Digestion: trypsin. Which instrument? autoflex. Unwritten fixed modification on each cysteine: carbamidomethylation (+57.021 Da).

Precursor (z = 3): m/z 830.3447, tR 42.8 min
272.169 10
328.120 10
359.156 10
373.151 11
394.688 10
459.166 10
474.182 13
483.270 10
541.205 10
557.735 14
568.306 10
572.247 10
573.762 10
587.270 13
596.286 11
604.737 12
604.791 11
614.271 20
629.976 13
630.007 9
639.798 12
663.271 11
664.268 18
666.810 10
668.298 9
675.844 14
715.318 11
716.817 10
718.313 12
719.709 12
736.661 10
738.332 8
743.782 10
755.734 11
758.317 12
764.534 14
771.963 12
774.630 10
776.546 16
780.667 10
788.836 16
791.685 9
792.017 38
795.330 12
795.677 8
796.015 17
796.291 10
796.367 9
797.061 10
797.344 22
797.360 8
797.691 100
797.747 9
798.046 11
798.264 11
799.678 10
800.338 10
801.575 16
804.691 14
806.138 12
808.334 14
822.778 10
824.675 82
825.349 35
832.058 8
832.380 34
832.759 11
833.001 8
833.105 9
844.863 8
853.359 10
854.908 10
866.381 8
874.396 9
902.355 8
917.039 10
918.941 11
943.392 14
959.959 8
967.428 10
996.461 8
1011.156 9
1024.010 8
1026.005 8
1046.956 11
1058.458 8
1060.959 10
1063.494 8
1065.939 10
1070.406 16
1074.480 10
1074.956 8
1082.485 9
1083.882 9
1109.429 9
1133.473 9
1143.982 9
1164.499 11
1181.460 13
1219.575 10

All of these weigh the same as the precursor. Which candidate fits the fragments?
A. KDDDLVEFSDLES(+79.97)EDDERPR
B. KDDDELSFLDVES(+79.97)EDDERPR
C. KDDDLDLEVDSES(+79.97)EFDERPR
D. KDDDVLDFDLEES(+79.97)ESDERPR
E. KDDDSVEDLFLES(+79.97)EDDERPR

A - KDDDLVEFSDLES(+79.97)EDDERPR. Matching b and y ions: 9 for A, 6 for B, 6 for C, 6 for D and 7 for E.

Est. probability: 0.98
Identified fragments:
  797.691 precursor-H3PO4^3
  824.675 precursor-NH3^3
  614.271 y10-H3PO4^2
  788.836 y13-H3PO4^2
  557.735 y9-H3PO4^2
  943.392 y15-NH3^2
  474.182 b4
  587.270 b5
  663.271 y10^2
  1164.499 b10
  715.318 y12-H3PO4^2
  272.169 y2
  1074.480 y18-H3PO4^2
  1065.939 y17^2
  853.359 y14-H3PO4^2
  359.156 b3
  573.762 b10-H2O^2
  1109.429 b18^2
  902.355 y14^2
  797.360 b7-H2O
  738.332 b13-H3PO4^2